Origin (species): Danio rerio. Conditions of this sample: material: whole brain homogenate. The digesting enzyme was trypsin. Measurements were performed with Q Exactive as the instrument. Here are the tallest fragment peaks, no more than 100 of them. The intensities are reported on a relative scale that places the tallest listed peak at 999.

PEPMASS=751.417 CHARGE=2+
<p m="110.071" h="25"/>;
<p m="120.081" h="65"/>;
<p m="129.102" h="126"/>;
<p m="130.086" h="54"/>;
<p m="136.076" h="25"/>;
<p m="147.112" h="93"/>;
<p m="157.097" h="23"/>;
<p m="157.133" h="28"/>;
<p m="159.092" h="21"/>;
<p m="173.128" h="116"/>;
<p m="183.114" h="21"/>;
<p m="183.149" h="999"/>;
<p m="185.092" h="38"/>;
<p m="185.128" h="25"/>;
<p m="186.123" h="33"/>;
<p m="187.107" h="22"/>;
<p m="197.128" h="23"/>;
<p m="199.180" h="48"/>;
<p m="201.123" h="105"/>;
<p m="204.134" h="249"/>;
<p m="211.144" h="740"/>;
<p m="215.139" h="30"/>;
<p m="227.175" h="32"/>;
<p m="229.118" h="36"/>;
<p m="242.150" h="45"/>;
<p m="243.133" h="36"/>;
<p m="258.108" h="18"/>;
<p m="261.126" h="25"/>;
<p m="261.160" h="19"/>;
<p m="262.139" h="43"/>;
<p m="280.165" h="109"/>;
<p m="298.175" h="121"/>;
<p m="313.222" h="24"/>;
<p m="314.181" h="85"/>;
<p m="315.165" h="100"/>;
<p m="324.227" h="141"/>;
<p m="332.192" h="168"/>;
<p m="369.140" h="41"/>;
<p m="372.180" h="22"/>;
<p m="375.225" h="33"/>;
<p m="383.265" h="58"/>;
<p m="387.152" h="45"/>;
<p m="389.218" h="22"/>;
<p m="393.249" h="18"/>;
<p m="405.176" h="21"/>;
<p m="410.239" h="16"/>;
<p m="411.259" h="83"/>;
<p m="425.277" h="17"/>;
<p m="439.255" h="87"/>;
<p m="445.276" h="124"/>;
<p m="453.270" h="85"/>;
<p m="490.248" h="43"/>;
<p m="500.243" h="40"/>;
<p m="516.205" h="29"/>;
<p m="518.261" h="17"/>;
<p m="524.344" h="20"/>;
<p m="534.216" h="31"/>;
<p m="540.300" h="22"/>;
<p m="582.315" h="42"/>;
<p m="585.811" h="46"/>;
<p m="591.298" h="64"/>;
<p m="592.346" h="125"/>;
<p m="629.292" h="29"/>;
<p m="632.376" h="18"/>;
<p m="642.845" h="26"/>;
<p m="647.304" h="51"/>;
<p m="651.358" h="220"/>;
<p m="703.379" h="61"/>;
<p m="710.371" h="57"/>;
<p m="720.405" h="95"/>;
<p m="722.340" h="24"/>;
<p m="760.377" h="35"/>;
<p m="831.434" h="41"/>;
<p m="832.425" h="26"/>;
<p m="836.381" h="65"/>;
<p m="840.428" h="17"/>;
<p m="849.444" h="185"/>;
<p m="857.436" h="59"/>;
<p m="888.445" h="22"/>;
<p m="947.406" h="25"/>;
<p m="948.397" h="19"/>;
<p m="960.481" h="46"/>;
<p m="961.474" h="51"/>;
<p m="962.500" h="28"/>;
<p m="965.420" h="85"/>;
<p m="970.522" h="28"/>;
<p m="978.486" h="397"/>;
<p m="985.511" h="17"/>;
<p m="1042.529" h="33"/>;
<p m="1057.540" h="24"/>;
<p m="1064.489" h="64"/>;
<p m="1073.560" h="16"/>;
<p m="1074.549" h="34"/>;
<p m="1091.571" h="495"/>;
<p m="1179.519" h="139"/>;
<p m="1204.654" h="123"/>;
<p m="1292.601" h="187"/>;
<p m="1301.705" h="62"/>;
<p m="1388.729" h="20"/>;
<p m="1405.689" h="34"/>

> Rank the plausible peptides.
ISPLLEEQFLQGK
Estimated probability: 0.99
Other possibilities: nothing close

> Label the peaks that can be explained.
{"1091.571": "y9", "978.486": "y8", "204.134": "y2", "651.358": "y11 2+", "849.444": "y7", "332.192": "y3", "129.102": "y1-H2O", "592.346": "y5", "445.276": "y4", "1204.654": "y10", "298.175": "b3", "173.128": "a2", "280.165": "b3-H2O", "201.123": "b2", "315.165": "y3-NH3", "720.405": "y6", "147.112": "y1", "314.181": "y3-H2O", "453.270": "internal PLLE", "411.259": "b4", "120.081": "immonium F", "1301.705": "y11", "703.379": "y6-NH3", "383.265": "a4", "710.371": "internal PLLEEQ", "130.086": "y1-NH3", "199.180": "internal LL-CO", "960.481": "y8-H2O", "387.152": "internal EEQ", "242.150": "internal LQ", "582.315": "internal PLLEE", "369.140": "internal EEQ-H2O", "831.434": "y7-H2O", "185.092": "internal SP", "243.133": "internal LE", "1074.549": "y9-NH3", "186.123": "y2-H2O", "227.175": "internal LL", "534.216": "internal EEQF", "215.139": "internal LE-CO", "642.845": "y11-NH3 2+", "832.425": "y7-NH3", "157.097": "internal SP-CO", "187.107": "y2-NH3", "389.218": "internal QFL", "183.114": "b2-H2O", "405.176": "internal EQF", "524.344": "b5", "1388.729": "y12", "261.160": "internal FL", "258.108": "internal EQ", "393.249": "b4-H2O", "518.261": "internal EQFL", "1073.560": "y9-H2O"}
Another precursor seems to contribute: PIIDVENMTDLDK/2 at m/z 751.87, with b2 211.144, y2 262.139, b3 324.227, y3 375.225, b4 439.255, y4 490.248, y5 591.298, y6 722.340, y7 836.381, y8 965.420, y9 1064.489, y10 1179.519, y11 1292.601, y12 1405.689